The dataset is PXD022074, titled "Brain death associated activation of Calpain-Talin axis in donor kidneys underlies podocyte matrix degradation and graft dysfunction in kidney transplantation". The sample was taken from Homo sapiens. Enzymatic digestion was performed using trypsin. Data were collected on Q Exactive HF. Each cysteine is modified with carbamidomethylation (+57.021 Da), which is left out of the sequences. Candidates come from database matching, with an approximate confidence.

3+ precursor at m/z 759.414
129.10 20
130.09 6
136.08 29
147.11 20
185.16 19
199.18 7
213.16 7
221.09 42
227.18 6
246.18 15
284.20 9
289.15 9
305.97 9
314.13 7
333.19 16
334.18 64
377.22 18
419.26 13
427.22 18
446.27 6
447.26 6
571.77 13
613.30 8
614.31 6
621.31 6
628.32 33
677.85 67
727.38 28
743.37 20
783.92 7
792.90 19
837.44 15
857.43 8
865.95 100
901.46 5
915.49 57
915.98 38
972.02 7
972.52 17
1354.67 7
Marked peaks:
147.11,y1+
246.18,y2+
377.22,y3+
837.44,y16++
865.95,y17++
915.49,y18++
972.02,y19++
221.09,b2+
334.18,b3+
447.26,b4+
129.10,y1-H2O+
130.09,y1-NH3+
857.43,y17-NH3++
419.26,a4+
185.16,int. LV-CO
199.18,int. LL-CO
213.16,int. LV
227.18,int. LL
284.20,int. GLL
136.08,imm. Y
Rank 1: YGLLVGGAASHRYDLGGLVMVK
Posterior probability: 90%
Mods: none; Monoisotopic mass: 2275.2147 Da; Intensity explained: 58%; Protein: Nicotinate-nucleotide pyrophosphorylase [carboxylating] (QPRT, Q15274); Species: Homo sapiens